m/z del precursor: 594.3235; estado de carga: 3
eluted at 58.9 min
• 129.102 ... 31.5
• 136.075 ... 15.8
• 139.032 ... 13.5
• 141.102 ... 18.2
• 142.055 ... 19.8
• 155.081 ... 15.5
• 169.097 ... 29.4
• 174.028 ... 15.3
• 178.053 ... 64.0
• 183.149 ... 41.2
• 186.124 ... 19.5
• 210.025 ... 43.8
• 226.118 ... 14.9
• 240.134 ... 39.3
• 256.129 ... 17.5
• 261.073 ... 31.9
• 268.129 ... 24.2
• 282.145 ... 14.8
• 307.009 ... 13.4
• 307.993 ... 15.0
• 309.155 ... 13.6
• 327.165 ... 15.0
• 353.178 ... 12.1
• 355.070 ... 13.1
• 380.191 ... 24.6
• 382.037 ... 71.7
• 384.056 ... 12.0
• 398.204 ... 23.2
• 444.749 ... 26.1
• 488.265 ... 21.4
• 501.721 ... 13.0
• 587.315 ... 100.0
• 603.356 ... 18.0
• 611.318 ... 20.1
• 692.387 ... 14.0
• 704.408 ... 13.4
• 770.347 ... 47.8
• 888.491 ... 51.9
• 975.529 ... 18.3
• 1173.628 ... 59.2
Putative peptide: TGPAAPIPTSPSTSGGRVK
Estimated confidence: fairly confident
Could also be: -
PTMs: none; Elemental formula: C76H129N23O26; Calculated monoisotopic mass: 1779.9479 Da; Share of listed intensity explained: 46%; Cleavages seen: 8 of 18; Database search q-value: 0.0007; Residues the ladder does not order: T1-P3, P6-I7, P8-T9, P11-S12, S14-K19
Peak labels:
| m/z | ion |
|---|---|
| 129.102 | y1-H2O |
| 226.118 | internal-GPA |
| 240.134 | internal-PAA |
| 256.129 | b3 |
| 309.155 | b4-H2O |
| 327.165 | b4 |
| 380.191 | b5-H2O |
| 398.204 | b5 |
| 444.749 | y9^2 |
| 488.265 | y10^2 |
| 587.315 | y12^2 |
| 603.356 | y6 |
| 692.387 | y14^2 |
| 704.408 | y7 |
| 888.491 | y9 |
| 975.529 | y10 |
| 1173.628 | y12 |

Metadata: The study's record names Leishmania tarentolae and Trypanosoma cruzi cruzi. The peptides result from digestion with trypsin. Instrument: Q Exactive.